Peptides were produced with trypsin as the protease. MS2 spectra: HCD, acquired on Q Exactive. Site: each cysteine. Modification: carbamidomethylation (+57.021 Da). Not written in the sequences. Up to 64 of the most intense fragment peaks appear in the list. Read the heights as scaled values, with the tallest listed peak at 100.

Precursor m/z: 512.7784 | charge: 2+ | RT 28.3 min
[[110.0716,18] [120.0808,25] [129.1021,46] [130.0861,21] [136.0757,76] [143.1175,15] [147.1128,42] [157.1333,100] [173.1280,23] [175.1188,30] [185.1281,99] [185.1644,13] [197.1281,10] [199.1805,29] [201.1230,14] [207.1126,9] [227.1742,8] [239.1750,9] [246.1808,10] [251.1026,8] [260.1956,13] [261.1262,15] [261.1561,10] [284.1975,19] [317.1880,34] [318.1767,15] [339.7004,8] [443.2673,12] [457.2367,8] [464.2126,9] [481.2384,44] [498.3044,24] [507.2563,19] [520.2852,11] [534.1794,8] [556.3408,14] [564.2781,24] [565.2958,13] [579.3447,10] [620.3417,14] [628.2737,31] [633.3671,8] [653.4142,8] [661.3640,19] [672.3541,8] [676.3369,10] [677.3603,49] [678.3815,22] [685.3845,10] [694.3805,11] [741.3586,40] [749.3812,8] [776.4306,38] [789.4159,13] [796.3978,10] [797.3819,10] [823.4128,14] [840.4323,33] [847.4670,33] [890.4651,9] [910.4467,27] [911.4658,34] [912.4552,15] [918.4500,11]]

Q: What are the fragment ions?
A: 147.1128 y(1) +K, 261.1561 y(2) +N, 318.1767 y(3) +G, 481.2384 y(4) +Y, 628.2737 y(5) +M[Oxidation], 741.3586 y(6) +L, 840.4323 y(7) +V, 911.4658 y(8) +A, 185.1281 b(2) +IA, 284.1975 b(3) +V, 129.1021 y(1)-H2O, 130.0861 y(1)-NH3, 464.2126 y(4)-NH3, 564.2781 y(5)-CH4SO, 677.3603 y(6)-CH4SO, 776.4306 y(7)-CH4SO, 847.4670 y(8)-CH4SO, 157.1333 a(2), 261.1262 internal LM[Oxidation], 136.0757 Imm-Y

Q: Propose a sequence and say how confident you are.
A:
* IAVLM[Oxidation]YGNK | high, 99%